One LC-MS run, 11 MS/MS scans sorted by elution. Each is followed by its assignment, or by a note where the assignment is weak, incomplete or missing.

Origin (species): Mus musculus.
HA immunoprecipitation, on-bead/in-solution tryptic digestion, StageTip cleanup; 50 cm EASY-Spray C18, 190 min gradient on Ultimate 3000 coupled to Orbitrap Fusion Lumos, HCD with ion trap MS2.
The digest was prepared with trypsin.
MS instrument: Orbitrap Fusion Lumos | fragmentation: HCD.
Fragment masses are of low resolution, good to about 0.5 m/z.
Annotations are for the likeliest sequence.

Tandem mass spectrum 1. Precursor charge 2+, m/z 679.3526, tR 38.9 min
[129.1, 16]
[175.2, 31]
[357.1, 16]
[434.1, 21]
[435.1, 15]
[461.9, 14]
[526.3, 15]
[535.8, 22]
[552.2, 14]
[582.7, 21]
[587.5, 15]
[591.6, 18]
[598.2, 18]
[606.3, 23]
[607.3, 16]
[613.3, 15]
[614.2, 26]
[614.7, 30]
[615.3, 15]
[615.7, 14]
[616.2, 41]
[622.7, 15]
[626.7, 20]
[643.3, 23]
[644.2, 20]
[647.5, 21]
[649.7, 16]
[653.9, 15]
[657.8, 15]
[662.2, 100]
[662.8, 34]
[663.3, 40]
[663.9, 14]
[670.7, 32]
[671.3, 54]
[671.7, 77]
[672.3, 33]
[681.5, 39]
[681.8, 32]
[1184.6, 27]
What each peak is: none
Putative IDs: not identified

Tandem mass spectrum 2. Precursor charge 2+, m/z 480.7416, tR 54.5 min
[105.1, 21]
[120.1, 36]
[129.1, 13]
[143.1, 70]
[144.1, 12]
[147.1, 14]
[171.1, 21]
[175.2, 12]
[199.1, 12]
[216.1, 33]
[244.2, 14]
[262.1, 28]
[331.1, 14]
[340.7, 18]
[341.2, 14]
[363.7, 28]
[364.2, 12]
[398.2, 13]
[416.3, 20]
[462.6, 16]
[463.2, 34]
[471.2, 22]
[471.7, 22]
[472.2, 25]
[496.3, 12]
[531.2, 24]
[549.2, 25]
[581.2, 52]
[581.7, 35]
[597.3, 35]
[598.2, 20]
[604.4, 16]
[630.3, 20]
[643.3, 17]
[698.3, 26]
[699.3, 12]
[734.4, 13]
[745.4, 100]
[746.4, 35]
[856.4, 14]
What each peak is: 175.2 -> y1 +R, 416.3 -> y3 +QL, 531.2 -> y4 +D, 630.3 -> y5 +V, 745.4 -> y6 +D, 216.1 -> b2 +SQ, 331.1 -> b3 +D, 398.2 -> y3-H2O, 856.4 -> y7-NH3, 199.1 -> b2-NH3, 471.7 -> parent-H2O^2+, 746.4 -> y6 iso1
Putative IDs:
1. SQDVDQLR (probable)
Calculated monoisotopic mass: 959.4672 Da
Share of listed intensity explained: 33%
Protein match: Sister chromatid cohesion protein PDS5 homolog A (Pds5a, Q6A026)
Residues whose order the peaks leave open: S1-Q2, Q6-L7

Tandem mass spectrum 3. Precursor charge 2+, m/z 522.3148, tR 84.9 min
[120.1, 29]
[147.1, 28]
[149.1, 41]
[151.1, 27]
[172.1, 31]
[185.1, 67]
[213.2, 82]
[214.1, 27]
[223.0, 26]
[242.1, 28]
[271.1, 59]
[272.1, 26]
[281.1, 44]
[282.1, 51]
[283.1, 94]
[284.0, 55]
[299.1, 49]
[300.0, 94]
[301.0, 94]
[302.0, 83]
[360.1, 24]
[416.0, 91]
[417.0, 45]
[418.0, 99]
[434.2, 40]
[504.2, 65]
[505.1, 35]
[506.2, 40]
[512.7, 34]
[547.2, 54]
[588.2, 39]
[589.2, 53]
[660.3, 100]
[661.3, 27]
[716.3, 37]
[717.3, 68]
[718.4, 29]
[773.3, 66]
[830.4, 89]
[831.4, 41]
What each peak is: 434.2 -> y4, 547.2 -> y5 +I, 660.3 -> y6 +L, 773.3 -> y7 +I, 172.1 -> b2 +GN, 271.1 -> b3 +V, 360.1 -> y3-NH3, 661.3 -> y6 iso1
Putative IDs:
1. GNVILIGTTR (probable)
Calculated monoisotopic mass: 1042.6135 Da
Share of listed intensity explained: 19%
Protein match: Echinoderm microtubule-associated protein-like 1 (Eml1, Q05BC3)
Residues whose order the peaks leave open: G1-N2, G7-R10

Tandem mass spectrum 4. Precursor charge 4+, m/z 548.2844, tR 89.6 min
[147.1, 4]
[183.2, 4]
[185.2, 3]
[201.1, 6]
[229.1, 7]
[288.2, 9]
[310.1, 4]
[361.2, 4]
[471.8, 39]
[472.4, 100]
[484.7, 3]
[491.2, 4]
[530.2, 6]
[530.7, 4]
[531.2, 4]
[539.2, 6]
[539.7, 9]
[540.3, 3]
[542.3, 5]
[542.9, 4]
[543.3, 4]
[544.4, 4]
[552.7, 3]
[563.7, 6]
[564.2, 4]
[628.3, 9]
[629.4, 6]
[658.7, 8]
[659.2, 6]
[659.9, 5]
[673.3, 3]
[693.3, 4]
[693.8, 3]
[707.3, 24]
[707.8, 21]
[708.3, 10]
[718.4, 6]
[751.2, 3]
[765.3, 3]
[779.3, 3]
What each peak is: none
Putative IDs: unknown

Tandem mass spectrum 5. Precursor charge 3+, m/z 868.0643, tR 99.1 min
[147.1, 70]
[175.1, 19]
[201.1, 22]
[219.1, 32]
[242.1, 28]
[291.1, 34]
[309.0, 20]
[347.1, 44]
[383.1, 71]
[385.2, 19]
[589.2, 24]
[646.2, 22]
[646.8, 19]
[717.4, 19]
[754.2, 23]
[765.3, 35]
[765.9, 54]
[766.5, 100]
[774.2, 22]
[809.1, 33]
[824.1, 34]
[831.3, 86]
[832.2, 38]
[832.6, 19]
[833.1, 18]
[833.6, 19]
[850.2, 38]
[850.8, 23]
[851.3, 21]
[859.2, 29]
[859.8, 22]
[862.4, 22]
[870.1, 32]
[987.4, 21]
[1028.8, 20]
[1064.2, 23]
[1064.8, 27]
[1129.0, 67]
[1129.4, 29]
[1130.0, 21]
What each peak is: none
Putative IDs: unknown

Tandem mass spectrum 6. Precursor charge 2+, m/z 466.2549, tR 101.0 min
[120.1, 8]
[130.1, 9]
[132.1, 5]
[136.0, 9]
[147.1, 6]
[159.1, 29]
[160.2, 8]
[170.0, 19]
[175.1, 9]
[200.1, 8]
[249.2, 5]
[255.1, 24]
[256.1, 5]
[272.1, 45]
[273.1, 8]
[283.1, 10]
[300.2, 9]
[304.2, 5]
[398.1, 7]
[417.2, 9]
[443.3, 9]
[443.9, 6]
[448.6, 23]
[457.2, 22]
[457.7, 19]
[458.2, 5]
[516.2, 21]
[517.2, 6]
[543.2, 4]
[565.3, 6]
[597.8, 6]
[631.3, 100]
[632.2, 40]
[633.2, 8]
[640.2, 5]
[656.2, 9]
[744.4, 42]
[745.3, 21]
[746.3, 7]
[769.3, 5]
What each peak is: none
Putative IDs: none found

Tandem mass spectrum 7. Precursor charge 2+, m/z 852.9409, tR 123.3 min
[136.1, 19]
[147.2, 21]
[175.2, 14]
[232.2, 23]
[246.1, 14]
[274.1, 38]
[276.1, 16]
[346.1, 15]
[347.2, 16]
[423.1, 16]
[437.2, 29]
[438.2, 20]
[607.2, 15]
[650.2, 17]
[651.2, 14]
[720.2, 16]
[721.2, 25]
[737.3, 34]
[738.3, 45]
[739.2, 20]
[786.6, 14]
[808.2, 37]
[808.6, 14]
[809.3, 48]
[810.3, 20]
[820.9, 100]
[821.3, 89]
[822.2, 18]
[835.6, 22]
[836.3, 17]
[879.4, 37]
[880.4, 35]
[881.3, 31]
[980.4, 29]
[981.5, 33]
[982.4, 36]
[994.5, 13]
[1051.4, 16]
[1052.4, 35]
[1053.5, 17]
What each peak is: none
Putative IDs: not identified

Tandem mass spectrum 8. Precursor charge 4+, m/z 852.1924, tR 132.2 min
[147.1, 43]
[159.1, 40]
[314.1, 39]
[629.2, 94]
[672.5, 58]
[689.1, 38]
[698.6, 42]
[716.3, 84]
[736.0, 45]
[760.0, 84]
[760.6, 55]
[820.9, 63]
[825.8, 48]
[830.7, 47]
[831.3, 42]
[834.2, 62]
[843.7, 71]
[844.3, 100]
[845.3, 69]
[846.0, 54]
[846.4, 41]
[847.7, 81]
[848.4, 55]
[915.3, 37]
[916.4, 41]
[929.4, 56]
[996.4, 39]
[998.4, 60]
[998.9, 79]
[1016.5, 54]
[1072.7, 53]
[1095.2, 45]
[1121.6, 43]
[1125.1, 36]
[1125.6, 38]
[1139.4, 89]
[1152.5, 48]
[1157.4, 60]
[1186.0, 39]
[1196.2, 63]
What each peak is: 629.2 -> y5, 716.3 -> y6 +S, 844.3 -> y7 +Q, 915.3 -> y8 +A, 1016.5 -> y9 +T, 1125.1 -> y20^2+, 929.4 -> b7, 1157.4 -> b9 +EV, 698.6 -> b17^3+, 831.3 -> b21^3+, 998.4 -> y26^3+ or y9-H2O, 1139.4 -> b9-H2O or b19^2+, 847.7 -> parent-H2O^4+, 845.3 -> y7 iso1
Putative IDs:
1. LYHEEKEEVPDLFLNHVLALTAQSPDIER (probable)
Calculated monoisotopic mass: 3404.7252 Da
Share of listed intensity explained: 40%
Protein match: Nesprin-2 (Syne2, Q6ZWQ0)
Residues whose order the peaks leave open: L1-E7, E8-V9, P10-V17, L18-L20, P25-R29

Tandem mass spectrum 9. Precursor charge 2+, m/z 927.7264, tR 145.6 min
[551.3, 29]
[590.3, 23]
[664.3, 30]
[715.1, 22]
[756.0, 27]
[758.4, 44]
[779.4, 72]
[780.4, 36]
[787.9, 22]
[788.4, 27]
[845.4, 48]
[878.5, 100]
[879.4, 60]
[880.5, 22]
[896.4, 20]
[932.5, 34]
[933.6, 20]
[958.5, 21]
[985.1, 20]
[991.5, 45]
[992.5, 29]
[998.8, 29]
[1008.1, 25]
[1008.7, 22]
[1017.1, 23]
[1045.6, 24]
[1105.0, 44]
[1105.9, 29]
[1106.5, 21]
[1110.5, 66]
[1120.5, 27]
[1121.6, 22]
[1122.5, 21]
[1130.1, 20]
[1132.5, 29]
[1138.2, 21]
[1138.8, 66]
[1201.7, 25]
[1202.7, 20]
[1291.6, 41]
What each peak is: none
Putative IDs: no reliable match

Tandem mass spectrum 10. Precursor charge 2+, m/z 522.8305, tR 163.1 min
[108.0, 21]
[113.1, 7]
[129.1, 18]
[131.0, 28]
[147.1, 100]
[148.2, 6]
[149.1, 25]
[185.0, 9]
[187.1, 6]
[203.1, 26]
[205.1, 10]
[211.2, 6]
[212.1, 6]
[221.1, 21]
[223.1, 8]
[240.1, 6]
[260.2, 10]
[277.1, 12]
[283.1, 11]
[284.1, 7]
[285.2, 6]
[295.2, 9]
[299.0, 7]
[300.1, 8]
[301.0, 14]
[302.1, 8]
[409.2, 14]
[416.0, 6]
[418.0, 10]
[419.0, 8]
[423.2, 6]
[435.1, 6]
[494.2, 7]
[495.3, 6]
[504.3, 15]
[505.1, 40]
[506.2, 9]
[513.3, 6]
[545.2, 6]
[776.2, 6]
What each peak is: none
Putative IDs: no reliable match

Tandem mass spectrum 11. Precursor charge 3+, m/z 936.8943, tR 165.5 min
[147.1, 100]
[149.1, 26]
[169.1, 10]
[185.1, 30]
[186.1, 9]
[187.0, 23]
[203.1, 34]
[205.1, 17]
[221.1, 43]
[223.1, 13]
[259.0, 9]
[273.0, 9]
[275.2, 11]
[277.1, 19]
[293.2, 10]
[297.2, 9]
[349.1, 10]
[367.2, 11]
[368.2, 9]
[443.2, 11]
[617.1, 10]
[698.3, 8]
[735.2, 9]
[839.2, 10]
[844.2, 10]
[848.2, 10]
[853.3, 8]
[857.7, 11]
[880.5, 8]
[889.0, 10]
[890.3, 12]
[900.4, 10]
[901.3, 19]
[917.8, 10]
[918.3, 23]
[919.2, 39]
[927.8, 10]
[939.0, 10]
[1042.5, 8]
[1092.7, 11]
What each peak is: none
Putative IDs: none found